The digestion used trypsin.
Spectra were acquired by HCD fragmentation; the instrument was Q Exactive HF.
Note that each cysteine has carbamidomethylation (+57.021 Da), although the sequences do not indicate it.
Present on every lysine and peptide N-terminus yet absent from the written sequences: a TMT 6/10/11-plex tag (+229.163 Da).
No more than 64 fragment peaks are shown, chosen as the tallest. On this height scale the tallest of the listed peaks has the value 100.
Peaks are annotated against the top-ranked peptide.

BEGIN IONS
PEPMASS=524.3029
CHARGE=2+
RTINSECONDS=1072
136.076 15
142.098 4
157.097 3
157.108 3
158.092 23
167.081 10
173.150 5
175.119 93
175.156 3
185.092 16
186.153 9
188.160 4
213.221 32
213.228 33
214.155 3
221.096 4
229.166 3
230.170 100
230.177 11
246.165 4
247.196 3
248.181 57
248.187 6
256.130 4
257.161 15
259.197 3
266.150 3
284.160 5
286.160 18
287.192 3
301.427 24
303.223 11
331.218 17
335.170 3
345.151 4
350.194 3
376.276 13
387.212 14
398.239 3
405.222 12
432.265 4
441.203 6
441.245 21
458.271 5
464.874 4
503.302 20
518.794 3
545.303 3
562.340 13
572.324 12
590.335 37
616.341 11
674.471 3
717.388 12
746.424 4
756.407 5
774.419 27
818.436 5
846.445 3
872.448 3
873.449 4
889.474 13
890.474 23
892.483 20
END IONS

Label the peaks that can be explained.
230.170 tag ion; 175.119 y_1+; 590.335 b_4+; 774.419 b_6+; 158.092 y_1-NH3+; 441.245 y_4-NH3+; 503.302 b_3+; 331.218 b_1+; 257.161 y_2-NH3+; 562.340 a_4+; 572.324 b_4-H2O+; 717.388 y_7+; 303.223 a_1+; 616.341 y_6+; 458.271 y_4+; 756.407 b_6-H2O+; 284.160 int PSV; 432.265 b_2+; 256.130 int ASP; 746.424 a_6+; 157.108 y_1-H2O+; 545.303 y_5+; 350.194 y_7-H2O++; 266.150 int PSV-H2O

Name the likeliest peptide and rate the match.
{"TTASPSVR": 0.99}

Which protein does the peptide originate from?
Rab GTPase-activating protein 1 (Rabgap1, A2AWA9), residues 483 to 490.

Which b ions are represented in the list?
b1, b2, b3, b4 and b6.

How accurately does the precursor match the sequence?
The m/z calculates to 524.3034, so the error is -1.0 ppm.